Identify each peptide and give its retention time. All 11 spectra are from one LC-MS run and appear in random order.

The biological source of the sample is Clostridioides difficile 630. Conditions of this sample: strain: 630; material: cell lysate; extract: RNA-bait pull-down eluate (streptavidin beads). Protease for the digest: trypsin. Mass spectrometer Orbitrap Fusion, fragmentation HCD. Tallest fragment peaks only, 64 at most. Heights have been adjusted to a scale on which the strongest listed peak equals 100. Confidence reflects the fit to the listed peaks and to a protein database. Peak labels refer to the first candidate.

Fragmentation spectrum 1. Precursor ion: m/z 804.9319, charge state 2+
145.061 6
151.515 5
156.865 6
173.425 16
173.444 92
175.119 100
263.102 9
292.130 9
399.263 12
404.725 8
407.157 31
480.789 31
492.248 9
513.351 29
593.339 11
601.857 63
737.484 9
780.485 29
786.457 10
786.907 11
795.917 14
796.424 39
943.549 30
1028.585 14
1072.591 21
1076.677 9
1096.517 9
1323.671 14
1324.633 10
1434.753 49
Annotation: 145.061 b2 | 175.119 y1 | 263.102 int. FD | 292.130 b3 | 399.263 y7^2 | 407.157 b4 | 480.789 y8^2 | 513.351 y4 | 593.339 y10-NH3^2 | 601.857 y10^2 | 780.485 y7-NH3 | 795.917 parent-H2O^2 | 796.424 parent-NH3^2 | 943.549 y8-NH3 | 1072.591 y9-NH3 | 1096.517 b10 | 1434.753 b13
Putative IDs:
1. SGFDLEYGARPLKR [99%]
RT (min): 25.1

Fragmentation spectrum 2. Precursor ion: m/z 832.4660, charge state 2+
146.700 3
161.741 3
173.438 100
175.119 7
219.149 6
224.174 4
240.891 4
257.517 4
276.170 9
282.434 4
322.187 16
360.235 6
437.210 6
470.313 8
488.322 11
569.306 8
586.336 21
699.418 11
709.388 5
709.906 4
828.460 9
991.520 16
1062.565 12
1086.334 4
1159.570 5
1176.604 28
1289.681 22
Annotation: 175.119 y1 | 219.149 a2 | 276.170 int. FK | 360.235 y3 | 470.313 b4-H2O | 488.322 b4 | 569.306 y5-NH3 | 586.336 y5 | 699.418 y6 | 709.388 y12^2 | 828.460 y7 | 991.520 y8 | 1062.565 y9 | 1159.570 y10-NH3 | 1176.604 y10 | 1289.681 y11
Putative IDs:
1. VFKLNAYEIPEGKR [99%]
RT (min): 26.0

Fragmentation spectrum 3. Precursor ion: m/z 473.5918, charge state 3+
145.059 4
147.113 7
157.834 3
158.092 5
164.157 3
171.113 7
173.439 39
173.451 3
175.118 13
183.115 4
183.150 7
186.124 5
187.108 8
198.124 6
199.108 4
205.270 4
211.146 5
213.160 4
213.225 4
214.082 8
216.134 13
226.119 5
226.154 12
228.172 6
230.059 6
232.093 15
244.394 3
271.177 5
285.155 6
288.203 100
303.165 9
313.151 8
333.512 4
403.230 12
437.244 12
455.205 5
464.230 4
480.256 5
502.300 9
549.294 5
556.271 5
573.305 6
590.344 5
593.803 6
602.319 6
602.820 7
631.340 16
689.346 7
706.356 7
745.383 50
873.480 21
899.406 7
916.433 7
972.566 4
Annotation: 145.059 int. SG | 158.092 y1-NH3 | 175.118 y1 | 187.108 int. SV | 198.124 b2-H2O | 199.108 b2-NH3 | 214.082 int. SGS-H2O | 216.134 b2 | 228.172 int. VK | 232.093 int. SGS | 271.177 y2-NH3 | 285.155 b3-H2O | 288.203 y2 | 303.165 b3 | 403.230 y3 | 437.244 y7^2 | 502.300 y4 | 593.803 y11-NH3^2 | 602.319 y11^2 | 602.820 y11^2 iso1 | 631.340 y5 | 745.383 y6 | 873.480 y7
Putative IDs:
1. SKSGSVKNEVDLR [99%]
RT (min): 17.8

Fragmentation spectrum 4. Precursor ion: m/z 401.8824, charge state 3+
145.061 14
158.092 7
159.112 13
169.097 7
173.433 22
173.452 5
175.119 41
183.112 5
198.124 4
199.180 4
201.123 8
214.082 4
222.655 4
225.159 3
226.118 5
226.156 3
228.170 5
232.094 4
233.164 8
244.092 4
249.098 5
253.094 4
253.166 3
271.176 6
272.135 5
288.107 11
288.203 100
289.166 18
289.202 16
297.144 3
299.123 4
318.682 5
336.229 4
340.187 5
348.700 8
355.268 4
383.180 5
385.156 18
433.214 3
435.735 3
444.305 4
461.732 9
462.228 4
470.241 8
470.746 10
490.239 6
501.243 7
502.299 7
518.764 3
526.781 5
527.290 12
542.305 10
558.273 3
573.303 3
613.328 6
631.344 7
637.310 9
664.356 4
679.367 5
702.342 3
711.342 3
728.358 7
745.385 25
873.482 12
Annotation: 145.061 b2 | 158.092 y1-NH3 | 175.119 y1 | 214.082 b3-H2O | 228.170 int. VK | 232.094 b3 | 244.092 int. NE | 271.176 y2-NH3 | 288.203 y2 | 502.299 y4 | 573.303 b6 | 613.328 y5-H2O | 631.344 y5 | 702.342 b7 | 728.358 y6-NH3 | 745.385 y6 | 873.482 y7
Putative IDs:
1. SGSVKNEVDLR [99%]
RT (min): 19.6

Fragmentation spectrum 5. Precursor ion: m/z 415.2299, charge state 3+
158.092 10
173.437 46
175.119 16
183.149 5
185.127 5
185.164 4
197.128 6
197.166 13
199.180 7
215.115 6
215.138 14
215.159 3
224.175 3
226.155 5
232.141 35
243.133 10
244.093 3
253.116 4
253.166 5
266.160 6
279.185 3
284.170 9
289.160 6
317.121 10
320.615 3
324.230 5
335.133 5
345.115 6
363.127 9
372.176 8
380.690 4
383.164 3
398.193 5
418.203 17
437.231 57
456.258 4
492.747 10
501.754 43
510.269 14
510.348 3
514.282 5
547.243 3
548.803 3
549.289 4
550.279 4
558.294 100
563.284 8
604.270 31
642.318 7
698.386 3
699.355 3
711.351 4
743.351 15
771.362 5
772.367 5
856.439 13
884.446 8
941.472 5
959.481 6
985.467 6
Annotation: 158.092 y1-NH3 | 175.119 y1 | 215.115 y2-NH3 | 215.138 int. LE-CO | 224.175 b2-H2O | 232.141 y2 | 243.133 int. LE | 244.093 int. GEG | 372.176 y7-NH3^2 | 380.690 y7^2 | 418.203 y4 | 437.231 y8^2 | 456.258 int. ELRG | 492.747 y9-H2O^2 | 501.754 y9^2 | 547.243 y5 | 549.289 y10-H2O^2 | 558.294 y10^2 | 604.270 y6 | 743.351 y7-NH3 | 856.439 y8-NH3 | 985.467 y9-NH3
Putative IDs:
1. KLELRGEGEGR [99%]
RT (min): 17.7

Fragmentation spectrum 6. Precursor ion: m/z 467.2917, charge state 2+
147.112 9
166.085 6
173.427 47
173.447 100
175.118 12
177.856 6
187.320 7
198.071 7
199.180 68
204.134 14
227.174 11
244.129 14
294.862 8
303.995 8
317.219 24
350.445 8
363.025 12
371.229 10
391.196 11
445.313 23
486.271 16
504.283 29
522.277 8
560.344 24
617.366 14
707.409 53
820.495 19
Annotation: 147.112 y1 | 199.180 a2 | 204.134 y2 | 227.174 b2 | 244.129 int. DK | 317.219 y3 | 391.196 int. FDK | 445.313 y4 | 504.283 int. LFDK | 560.344 y5 | 617.366 b5 | 707.409 y6 | 820.495 y7
Putative IDs:
1. ILFDKLGK [99%]
RT (min): 26.7

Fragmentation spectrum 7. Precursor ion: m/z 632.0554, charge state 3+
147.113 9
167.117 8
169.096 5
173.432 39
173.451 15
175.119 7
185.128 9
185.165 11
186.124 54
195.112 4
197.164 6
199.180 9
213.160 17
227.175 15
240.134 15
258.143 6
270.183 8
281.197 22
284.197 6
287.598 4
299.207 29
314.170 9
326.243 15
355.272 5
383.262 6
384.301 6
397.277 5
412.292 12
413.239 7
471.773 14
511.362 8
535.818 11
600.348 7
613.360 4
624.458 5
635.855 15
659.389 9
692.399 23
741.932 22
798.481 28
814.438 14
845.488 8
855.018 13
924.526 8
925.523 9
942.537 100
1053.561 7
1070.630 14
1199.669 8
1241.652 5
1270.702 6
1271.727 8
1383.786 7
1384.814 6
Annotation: 147.113 y1 | 169.096 b2-NH3 | 185.128 int. LA | 185.165 int. LV-CO | 186.124 b2 | 199.180 int. IL-CO | 213.160 int. LV | 227.175 int. IL | 240.134 int. EK-H2O | 258.143 int. EK | 281.197 b3-H2O | 284.197 int. VLA | 299.207 b3 | 314.170 int. LAE | 326.243 int. ILV | 355.272 int. KIL | 412.292 b4 | 413.239 int. VLAE | 471.773 y9^2 | 511.362 b5 | 535.818 y10^2 | 600.348 y11^2 | 635.855 y12^2 | 659.389 y6 | 692.399 y13^2 | 741.932 y14^2 | 798.481 y15^2 | 845.488 y8 | 855.018 y16^2 | 924.526 y9-H2O | 925.523 y9-NH3 | 942.537 y9 | 1070.630 y10 | 1199.669 y11 | 1270.702 y12 | 1383.786 y13
Putative IDs:
1. GKILVLAEKPSVGRDIAK [99%]
RT (min): 23.4

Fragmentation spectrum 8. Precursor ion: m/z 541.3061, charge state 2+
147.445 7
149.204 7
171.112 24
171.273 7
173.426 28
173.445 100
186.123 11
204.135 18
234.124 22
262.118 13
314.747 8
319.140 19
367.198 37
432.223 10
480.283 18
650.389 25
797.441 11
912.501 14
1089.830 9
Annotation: 171.112 b2 | 186.123 y2-H2O | 204.135 y2 | 319.140 int. NFG | 367.198 y3 | 432.223 b4 | 480.283 y4 | 650.389 y6
Putative IDs:
1. AVNFGIIYGK [99%]
RT (min): 31.0

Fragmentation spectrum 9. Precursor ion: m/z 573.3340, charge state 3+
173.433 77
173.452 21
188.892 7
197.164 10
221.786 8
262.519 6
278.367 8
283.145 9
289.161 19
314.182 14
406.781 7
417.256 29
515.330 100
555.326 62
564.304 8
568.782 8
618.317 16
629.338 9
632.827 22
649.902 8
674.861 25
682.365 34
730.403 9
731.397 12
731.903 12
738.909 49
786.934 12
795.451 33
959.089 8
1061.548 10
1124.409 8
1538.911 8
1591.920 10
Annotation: 417.256 y3 | 564.304 y9^2 | 629.338 y5 | 632.827 y10^2 | 682.365 y11^2 | 730.403 y12-NH3^2 | 738.909 y12^2 | 786.934 y13-NH3^2 | 795.451 y13^2
Putative IDs:
1. KLIVHENVRPDNRK [99%]
RT (min): 16.0

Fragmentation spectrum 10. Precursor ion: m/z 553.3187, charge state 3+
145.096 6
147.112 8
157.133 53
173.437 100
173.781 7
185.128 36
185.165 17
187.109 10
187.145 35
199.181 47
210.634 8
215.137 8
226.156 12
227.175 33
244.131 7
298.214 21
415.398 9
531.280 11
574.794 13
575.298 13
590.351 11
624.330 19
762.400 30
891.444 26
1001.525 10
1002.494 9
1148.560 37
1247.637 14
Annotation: 147.112 y1 | 157.133 a2 | 185.128 b2 | 187.109 int. VS | 199.181 int. IL-CO | 227.175 int. IL | 244.131 int. VSG | 298.214 b3 | 531.280 y10^2 | 574.794 y11^2 | 575.298 y11^2 iso1 | 590.351 y5 | 624.330 y12^2 | 762.400 y7 | 891.444 y8 | 1148.560 y11 | 1247.637 y12
Putative IDs:
1. AILIVSGLEGDSKEVK [99%]
RT (min): 29.1

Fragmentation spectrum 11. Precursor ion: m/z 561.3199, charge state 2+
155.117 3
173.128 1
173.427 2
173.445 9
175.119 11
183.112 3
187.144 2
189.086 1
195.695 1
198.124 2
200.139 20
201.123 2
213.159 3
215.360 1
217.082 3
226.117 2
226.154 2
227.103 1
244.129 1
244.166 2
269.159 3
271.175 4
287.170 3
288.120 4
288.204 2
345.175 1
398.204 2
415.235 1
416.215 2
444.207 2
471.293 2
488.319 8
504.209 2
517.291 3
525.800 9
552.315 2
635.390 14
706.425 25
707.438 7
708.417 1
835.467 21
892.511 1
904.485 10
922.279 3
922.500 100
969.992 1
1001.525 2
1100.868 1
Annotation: 173.128 int. SI-CO | 175.119 y1 | 183.112 b2-NH3 | 189.086 int. SE-CO | 200.139 b2 | 201.123 int. SI | 217.082 int. SE | 244.129 b5^2 | 269.159 b3-H2O | 271.175 y2-NH3 | 287.170 b3 | 288.120 int. SEA | 288.204 y2 | 345.175 int. KSE | 398.204 b4-H2O | 416.215 b4 | 471.293 y4-NH3 | 488.319 y4 | 517.291 y9-NH3^2 | 525.800 y9^2 | 552.315 parent-H2O^2 | 635.390 y5 | 706.425 y6 | 835.467 y7 | 904.485 y8-H2O | 922.500 y8
Putative IDs:
1. AKSEAFSIIR [99%]
RT (min): 25.4